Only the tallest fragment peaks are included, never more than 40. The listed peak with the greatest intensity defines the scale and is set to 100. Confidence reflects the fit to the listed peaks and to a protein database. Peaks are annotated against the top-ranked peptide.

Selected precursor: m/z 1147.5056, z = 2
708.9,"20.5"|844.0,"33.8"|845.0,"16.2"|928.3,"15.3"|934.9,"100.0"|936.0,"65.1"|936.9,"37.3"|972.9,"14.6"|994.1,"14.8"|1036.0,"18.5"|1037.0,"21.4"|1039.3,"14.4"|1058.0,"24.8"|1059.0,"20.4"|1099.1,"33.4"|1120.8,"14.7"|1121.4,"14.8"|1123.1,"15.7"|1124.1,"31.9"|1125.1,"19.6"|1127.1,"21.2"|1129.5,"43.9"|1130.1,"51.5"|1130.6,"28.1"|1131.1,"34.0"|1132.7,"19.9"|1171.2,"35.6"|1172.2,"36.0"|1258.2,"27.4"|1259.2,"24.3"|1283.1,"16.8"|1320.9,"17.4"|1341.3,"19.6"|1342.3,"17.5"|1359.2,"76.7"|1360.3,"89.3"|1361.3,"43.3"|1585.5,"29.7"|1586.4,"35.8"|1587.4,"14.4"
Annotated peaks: no ion series assigned
Peptide call: no confident match
Neutral mass: 2292.997 Da

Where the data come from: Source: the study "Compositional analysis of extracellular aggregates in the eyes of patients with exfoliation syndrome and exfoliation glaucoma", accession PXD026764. The sample derives from Homo sapiens. Sample details: material: lens capsule; fraction: 23% acetonitrile elution step. Peptides were produced with trypsin as the protease. The instrument was Orbitrap Fusion, and the fragmentation method was CID. Low-resolution MS/MS; allow 0.5 m/z on fragment masses.